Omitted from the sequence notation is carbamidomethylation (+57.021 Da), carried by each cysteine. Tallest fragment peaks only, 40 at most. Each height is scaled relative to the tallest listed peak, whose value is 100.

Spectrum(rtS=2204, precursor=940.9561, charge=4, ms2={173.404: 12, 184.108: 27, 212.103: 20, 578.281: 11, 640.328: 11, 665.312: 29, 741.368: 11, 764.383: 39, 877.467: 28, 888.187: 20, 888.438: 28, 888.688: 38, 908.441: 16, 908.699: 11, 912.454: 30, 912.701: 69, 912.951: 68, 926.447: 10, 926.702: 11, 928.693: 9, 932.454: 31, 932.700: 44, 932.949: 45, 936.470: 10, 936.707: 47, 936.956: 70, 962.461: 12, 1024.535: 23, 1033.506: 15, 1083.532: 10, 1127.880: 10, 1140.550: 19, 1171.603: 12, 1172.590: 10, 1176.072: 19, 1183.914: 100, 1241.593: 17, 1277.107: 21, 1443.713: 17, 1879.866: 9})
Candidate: NPPAGSYHLGTIAMANTGKPHSN(deam)GSQFFIVSGTSGEK 0.75; alternatively something unlisted 0.25
Precursor neutral mass: 3759.795 Da
Peak identities: 578.281 -> y6 | 665.312 -> y7 | 764.383 -> y8 | 877.467 -> y9 | 1024.535 -> y10 | 1171.603 -> y11 | 1443.713 -> y14 | 1083.532 -> y21^2 | 1140.550 -> y22^2 | 1176.072 -> y23^2 | 1241.593 -> y24^2 | 1277.107 -> y25^2 | 1127.880 -> y33^3 | 1183.914 -> y35^3 | 888.187 -> y35^4 | 912.454 -> y36^4 | 212.103 -> b2 | 640.328 -> b13^2 | 741.368 -> b15^2 | 932.949 -> b19-NH3^2 | 184.108 -> a2 | 936.707 -> parent-NH3^4 | 888.438 -> y35^4 M+1 | 888.688 -> y35^4 M+2 | 912.701 -> y36^4 M+1 | 912.951 -> y36^4 M+2 | 936.956 -> parent-NH3^4 M+1

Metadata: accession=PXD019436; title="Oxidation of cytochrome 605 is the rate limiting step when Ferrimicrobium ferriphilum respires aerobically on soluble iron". The sample was taken from Ferrimicrobium acidiphilum DSM 19497. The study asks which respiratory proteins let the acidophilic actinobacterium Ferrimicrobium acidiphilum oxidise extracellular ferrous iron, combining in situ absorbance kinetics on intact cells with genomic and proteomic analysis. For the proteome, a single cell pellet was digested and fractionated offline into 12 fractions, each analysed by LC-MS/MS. The sample: run type: fraction series; strain: DSM 19497; material: cells; fraction: basic reverse phase fraction 02. The protease here was trypsin. Setup: Orbitrap Fusion, HCD.